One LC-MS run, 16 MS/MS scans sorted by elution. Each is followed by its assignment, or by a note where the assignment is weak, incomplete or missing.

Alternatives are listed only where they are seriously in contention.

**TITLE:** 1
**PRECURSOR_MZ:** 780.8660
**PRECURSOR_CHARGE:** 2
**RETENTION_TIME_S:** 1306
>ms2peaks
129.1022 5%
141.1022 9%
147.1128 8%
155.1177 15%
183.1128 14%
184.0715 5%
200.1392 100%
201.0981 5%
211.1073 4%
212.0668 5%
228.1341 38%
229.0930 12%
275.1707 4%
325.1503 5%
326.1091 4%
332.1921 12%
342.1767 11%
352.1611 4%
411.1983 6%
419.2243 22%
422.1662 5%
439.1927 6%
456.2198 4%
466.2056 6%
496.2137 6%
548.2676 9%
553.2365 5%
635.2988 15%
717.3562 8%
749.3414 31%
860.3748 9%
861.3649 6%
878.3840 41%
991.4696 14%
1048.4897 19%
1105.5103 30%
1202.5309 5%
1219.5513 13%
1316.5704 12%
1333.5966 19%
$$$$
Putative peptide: NINNGGLENSESGGAK
Estimated confidence: almost certain
What each peak is:
147.1128  y(1)
275.1707  y(3)
332.1921  y(4)
419.2243  y(5)
548.2676  y(6)
635.2988  y(7)
749.3414  y(8)
878.3840  y(9)
991.4696  y(10)
1048.4897  y(11)
1105.5103  y(12)
1219.5513  y(13)
1333.5966  y(14)
228.1341  b(2)
342.1767  b(3)
456.2198  b(4)
129.1022  y(1)-18
860.3748  y(9)-18
861.3649  y(9)-17
1202.5309  y(13)-17
1316.5704  y(14)-17
211.1073  b(2)-17
325.1503  b(3)-17
439.1927  b(4)-17
496.2137  b(5)-17
553.2365  b(6)-17
200.1392  a(2)
201.0981  int NN-28
229.0930  int NN

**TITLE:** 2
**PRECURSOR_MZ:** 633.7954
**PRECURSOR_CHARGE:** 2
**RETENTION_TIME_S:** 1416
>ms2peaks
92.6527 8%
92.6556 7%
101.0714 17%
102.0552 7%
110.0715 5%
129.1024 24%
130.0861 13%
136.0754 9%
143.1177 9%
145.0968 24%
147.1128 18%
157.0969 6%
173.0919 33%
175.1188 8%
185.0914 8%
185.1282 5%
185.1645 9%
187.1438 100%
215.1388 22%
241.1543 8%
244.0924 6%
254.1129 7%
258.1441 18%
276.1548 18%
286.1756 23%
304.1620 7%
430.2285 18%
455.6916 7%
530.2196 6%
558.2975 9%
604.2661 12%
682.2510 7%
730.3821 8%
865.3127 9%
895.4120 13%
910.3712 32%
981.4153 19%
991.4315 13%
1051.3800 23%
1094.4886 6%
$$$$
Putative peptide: TAIAPSTPDDEK + a sodium ion in place of a proton (+21.982 Da) (site open)
Estimated confidence: about even
What each peak is:
147.1128  y(1)
276.1548  y(2)
910.3712  y(8)
455.6916  y(8)^2
981.4153  y(9)
1094.4886  y(10)
173.0919  b(2)
286.1756  b(3)
991.4315  b(10)
129.1024  y(1)-18
130.0861  y(1)-17
258.1441  y(2)-18
145.0968  a(2)
102.0552  imm(E)

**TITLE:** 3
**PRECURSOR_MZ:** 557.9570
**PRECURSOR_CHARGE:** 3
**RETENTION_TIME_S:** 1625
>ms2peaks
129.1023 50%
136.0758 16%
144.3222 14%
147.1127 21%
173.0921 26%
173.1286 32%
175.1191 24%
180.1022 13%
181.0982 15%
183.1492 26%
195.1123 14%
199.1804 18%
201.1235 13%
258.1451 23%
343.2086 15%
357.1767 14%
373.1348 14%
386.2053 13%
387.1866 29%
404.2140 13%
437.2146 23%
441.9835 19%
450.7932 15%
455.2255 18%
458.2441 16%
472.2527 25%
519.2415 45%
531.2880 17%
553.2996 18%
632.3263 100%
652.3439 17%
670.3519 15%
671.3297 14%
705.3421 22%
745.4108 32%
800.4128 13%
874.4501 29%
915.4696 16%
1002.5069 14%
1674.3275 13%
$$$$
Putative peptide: KNTQPTQEIIDQEK
Estimated confidence: almost certain
What each peak is:
147.1127  y(1)
404.2140  y(3)
519.2415  y(4)
632.3263  y(5)
745.4108  y(6)
874.4501  y(7)
1002.5069  y(8)
472.2527  b(4)
670.3519  b(6)
129.1023  y(1)-18
258.1451  y(2)-18
386.2053  y(3)-18
387.1866  y(3)-17
455.2255  b(4)-17
652.3439  b(6)-18
357.1767  int IDQ
373.1348  int DQE

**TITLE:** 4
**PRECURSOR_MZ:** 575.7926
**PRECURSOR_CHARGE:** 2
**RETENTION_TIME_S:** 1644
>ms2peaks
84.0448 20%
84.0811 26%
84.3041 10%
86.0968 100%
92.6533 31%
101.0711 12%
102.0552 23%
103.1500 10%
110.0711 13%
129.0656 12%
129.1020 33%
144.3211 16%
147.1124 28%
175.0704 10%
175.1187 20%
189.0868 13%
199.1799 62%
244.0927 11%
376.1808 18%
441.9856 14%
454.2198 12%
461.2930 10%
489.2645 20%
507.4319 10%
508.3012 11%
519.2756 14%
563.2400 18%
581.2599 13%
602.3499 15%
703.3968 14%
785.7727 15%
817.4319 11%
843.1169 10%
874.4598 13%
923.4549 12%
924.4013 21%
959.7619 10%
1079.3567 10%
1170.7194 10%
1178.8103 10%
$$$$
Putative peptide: SSTGNTILGGDK picked at isotope +1
Estimated confidence: almost certain
What each peak is:
147.1124  y(1)
376.1808  y(4)
489.2645  y(5)
602.3499  y(6)
703.3968  y(7)
817.4319  y(8)
874.4598  y(9)
175.0704  b(2)
129.1020  y(1)-18
84.0811  imm(K-17)
86.0968  imm(L/I)

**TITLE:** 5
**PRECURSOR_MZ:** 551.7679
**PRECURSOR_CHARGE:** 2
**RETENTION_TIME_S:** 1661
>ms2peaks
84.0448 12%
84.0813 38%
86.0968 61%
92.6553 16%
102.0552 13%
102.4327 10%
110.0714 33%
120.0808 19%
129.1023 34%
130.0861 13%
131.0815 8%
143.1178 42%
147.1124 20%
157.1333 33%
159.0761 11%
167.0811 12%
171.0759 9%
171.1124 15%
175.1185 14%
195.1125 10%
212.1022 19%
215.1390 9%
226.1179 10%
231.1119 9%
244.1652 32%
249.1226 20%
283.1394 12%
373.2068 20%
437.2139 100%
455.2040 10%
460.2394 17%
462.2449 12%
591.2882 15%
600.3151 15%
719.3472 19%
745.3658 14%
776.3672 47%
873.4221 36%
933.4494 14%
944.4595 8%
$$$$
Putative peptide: ASAPGQETWR
Estimated confidence: almost certain
What each peak is:
175.1185  y(1)
462.2449  y(3)
591.2882  y(4)
719.3472  y(5)
776.3672  y(6)
873.4221  y(7)
437.2139  y(7)^2
944.4595  y(8)
159.0761  b(2)
212.1022  b(3)-18
131.0815  a(2)
226.1179  int APG
283.1394  int PGQ
84.0448  imm(E-18)
102.0552  imm(E)

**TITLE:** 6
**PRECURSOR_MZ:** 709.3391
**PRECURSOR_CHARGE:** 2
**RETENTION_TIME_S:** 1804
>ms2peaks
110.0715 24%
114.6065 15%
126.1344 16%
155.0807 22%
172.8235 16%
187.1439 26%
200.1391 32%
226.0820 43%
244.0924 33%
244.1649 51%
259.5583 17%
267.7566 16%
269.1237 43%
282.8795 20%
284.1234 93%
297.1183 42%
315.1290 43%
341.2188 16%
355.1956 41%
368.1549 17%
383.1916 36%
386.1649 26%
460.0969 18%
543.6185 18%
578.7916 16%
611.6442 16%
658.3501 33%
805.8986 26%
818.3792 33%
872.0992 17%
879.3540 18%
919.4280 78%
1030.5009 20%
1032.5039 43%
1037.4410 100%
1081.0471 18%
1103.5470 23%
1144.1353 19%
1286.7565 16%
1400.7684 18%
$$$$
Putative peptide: ENAALTC(+57.02)VSGGNPK
Estimated confidence: almost certain
What each peak is:
244.1649  y(2)
658.3501  y(7)
818.3792  y(8)
919.4280  y(9)
1032.5039  y(10)
1103.5470  y(11)
244.0924  b(2)
315.1290  b(3)
386.1649  b(4)
578.7916  y(12)-18^2
226.0820  b(2)-18
297.1183  b(3)-18
368.1549  b(4)-18
269.1237  int GNP

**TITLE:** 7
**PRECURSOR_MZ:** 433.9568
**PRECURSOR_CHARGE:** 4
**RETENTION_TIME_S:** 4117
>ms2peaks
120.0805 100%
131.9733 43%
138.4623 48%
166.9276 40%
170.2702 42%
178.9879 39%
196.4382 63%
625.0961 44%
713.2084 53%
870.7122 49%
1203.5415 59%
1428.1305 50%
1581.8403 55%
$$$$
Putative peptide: unknown

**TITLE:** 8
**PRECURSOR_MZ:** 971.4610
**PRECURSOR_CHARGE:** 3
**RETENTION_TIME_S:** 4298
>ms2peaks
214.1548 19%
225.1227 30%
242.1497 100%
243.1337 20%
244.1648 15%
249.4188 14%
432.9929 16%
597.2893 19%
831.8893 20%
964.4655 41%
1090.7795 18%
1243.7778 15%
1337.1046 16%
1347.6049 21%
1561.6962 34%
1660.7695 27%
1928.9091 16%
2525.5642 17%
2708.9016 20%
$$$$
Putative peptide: LQIEEGAEDPVAVDVSEQQN(+0.98)GSEDKPK
Estimated confidence: about even
What each peak is:
244.1648  y(2)
1347.6049  y(12)
1561.6962  y(14)
1660.7695  y(15)
964.4655  y(18)^2
242.1497  b(2)
225.1227  b(2)-17
214.1548  a(2)
243.1337  int IE

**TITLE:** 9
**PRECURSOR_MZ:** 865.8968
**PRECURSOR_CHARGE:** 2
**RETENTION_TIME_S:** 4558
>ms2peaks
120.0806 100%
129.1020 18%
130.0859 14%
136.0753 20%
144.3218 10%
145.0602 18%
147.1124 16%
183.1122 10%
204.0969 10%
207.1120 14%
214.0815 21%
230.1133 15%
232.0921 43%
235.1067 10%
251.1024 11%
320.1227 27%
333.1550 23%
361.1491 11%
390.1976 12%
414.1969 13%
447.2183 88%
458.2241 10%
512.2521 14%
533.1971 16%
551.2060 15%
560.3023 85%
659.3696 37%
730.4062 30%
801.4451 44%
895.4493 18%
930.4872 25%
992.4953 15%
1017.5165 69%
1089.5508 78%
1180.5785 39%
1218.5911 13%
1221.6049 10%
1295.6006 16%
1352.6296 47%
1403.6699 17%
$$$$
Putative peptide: SGSFGDYSEAAVIGNEK
Estimated confidence: almost certain
What each peak is:
147.1124  y(1)
390.1976  y(3)
447.2183  y(4)
560.3023  y(5)
659.3696  y(6)
730.4062  y(7)
801.4451  y(8)
930.4872  y(9)
1017.5165  y(10)
1180.5785  y(11)
1295.6006  y(12)
1352.6296  y(13)
145.0602  b(2)
232.0921  b(3)
551.2060  b(6)
129.1020  y(1)-18
130.0859  y(1)-17
214.0815  b(3)-18
361.1491  b(4)-18
533.1971  b(6)-18
204.0969  a(3)
207.1120  int SF-28
235.1067  int SF
251.1024  int YS
320.1227  int FGD
414.1969  int IGNE
120.0806  imm(F)
136.0753  imm(Y)

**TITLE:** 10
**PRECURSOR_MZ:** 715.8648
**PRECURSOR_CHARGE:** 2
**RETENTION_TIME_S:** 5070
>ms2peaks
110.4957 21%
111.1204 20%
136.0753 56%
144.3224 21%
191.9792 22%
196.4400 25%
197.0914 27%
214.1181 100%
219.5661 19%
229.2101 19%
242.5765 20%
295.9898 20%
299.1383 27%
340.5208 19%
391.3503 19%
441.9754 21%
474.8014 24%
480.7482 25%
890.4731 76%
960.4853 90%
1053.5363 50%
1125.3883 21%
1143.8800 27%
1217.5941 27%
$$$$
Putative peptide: VNYYGSEVMLVR picked at isotope +1
Estimated confidence: highly likely
What each peak is:
890.4731  y(8)
1053.5363  y(9)
214.1181  b(2)
197.0914  b(2)-17
136.0753  imm(Y)

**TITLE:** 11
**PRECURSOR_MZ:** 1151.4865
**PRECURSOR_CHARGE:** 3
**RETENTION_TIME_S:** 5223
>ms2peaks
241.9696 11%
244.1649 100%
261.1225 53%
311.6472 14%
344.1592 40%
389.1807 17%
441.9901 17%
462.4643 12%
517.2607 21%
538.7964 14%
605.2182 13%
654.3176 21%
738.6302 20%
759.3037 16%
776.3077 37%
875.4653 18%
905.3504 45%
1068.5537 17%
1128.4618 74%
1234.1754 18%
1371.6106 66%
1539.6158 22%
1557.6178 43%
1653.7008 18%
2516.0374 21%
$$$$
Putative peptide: PYQEEEETTTAYDPYTYPNDYDLHTGDPK
Estimated confidence: highly likely
What each peak is:
244.1649  y(2)
517.2607  y(5)
654.3176  y(6)
1371.6106  y(12)
261.1225  b(2)
389.1807  b(3)
776.3077  b(6)
905.3504  b(7)
1557.6178  b(13)
1539.6158  b(13)-18
605.2182  int PNDYD

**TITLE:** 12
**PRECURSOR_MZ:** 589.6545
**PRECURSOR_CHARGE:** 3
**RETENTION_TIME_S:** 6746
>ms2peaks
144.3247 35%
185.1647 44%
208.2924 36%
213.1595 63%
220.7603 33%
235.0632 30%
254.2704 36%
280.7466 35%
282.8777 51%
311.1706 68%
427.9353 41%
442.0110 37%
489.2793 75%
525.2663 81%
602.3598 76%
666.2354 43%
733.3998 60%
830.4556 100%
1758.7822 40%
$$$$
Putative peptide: FLDLLDREYLSAGVR
Estimated confidence: about even
What each peak is:
489.2793  b(4)
602.3598  b(5)

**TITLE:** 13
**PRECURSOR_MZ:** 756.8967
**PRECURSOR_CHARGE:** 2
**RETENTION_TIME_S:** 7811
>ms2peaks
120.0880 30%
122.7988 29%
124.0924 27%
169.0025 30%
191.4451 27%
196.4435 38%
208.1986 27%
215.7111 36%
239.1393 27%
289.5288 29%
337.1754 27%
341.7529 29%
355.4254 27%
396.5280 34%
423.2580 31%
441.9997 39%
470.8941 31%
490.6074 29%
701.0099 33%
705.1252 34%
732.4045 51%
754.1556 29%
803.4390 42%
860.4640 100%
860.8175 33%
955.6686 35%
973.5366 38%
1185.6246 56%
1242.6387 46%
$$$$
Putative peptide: AAQGPDLGAIMAELR
Estimated confidence: highly likely
What each peak is:
732.4045  y(6)
803.4390  y(7)
860.4640  y(8)
973.5366  y(9)
1185.6246  y(11)
1242.6387  y(12)

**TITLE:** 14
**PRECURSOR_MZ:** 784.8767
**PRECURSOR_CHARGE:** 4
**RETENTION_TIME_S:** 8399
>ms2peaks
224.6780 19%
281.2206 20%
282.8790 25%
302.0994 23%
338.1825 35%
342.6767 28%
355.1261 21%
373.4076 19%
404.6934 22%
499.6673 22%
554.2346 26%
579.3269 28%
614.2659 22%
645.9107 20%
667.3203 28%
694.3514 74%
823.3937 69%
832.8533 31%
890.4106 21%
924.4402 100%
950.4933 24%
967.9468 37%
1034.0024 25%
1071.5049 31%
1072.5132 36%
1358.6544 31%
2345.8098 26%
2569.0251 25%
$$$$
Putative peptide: PFGHDLQSSEELSTHLSSLFTEDQIYR
Estimated confidence: highly likely
What each peak is:
338.1825  y(2)
579.3269  y(4)
694.3514  y(5)
823.3937  y(6)
924.4402  y(7)
1071.5049  y(8)
1358.6544  y(11)
554.2346  b(5)
667.3203  b(6)
614.2659  b(11)^2
967.9468  b(18)-18^2
1072.5132  y(8) iso1

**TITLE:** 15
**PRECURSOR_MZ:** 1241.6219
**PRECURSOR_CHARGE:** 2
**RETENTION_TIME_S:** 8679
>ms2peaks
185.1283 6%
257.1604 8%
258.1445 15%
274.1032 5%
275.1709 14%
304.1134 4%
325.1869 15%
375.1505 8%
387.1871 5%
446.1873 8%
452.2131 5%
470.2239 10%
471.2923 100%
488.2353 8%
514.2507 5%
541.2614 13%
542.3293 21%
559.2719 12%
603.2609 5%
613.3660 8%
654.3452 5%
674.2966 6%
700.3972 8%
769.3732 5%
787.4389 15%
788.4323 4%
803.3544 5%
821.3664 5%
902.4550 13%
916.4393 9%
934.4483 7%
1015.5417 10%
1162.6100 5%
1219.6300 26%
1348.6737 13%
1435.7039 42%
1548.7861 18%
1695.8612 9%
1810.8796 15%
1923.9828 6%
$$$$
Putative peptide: IATSDALDFLSEGFLDSSAAPVQK
Estimated confidence: more likely than not
What each peak is:
275.1709  y(2)
471.2923  y(4)
542.3293  y(5)
613.3660  y(6)
700.3972  y(7)
902.4550  y(9)
1015.5417  y(10)
1162.6100  y(11)
1219.6300  y(12)
1348.6737  y(13)
1435.7039  y(14)
1548.7861  y(15)
1695.8612  y(16)
1810.8796  y(17)
1923.9828  y(18)
185.1283  b(2)
488.2353  b(5)
559.2719  b(6)
934.4483  b(9)
257.1604  y(2)-18
258.1445  y(2)-17
470.2239  b(5)-18
541.2614  b(6)-18
654.3452  b(7)-18
769.3732  b(8)-18
916.4393  b(9)-18
274.1032  int SDA
304.1134  int TSD
325.1869  int PVQ
375.1505  int ATSD
387.1871  int SDAL

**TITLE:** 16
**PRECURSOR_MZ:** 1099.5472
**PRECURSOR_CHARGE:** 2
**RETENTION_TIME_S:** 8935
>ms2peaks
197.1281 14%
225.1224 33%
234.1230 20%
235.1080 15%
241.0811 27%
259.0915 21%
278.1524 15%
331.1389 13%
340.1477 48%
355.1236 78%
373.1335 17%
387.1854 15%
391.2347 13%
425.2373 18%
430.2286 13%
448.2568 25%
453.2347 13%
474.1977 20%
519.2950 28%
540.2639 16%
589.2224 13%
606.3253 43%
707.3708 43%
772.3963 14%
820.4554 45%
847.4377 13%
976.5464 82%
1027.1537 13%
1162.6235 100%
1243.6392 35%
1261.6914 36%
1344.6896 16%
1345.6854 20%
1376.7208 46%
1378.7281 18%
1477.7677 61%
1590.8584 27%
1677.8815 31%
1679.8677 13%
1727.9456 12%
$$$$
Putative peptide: EENFSLTDVWGVLTSAGIMK picked at isotope +1
Estimated confidence: almost certain
What each peak is:
278.1524  y(2)
391.2347  y(3)
448.2568  y(4)
519.2950  y(5)
606.3253  y(6)
707.3708  y(7)
820.4554  y(8)
976.5464  y(10)
1162.6235  y(11)
1261.6914  y(12)
1376.7208  y(13)
1477.7677  y(14)
1590.8584  y(15)
1677.8815  y(16)
259.0915  b(2)
373.1335  b(3)
241.0811  b(2)-18
355.1236  b(3)-18
589.2224  b(5)-18
235.1080  int FS

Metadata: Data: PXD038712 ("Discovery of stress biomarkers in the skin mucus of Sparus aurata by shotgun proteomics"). The sample material stems from Sparus aurata. Conditions of this sample: material: skin mucus; treatment: hypoxia. Enzymatic digestion was performed using trypsin. The instrument was Q Exactive.